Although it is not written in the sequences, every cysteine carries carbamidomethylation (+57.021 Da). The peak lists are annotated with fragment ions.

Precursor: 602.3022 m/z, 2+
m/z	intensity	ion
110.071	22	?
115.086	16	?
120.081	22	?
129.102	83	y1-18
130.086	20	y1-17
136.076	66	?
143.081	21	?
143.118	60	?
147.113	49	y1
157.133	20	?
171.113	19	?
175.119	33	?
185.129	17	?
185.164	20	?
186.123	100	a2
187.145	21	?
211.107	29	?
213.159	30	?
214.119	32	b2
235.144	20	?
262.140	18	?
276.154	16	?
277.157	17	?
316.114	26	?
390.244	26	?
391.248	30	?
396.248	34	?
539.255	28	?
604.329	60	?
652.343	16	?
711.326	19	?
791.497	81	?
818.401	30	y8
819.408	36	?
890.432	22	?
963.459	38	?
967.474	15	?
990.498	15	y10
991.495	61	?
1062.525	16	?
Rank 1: NVTAGASPMDIK
Estimated confidence: 90%
Competing matches: n/a
PTMs: none | Chemical formula: C50H86N14O18S | Monoisotopic mass: 1202.5965 Da | Matched intensity: 25% | Observed mass: 1202.590 Da | Stretches of unproven order: N1-V2, T3-A4, G5-I11

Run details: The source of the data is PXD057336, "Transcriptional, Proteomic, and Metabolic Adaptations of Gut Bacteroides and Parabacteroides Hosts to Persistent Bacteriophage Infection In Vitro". The digest was prepared with trypsin. Fragmentation by HCD; spectra measured on Orbitrap Exploris 480.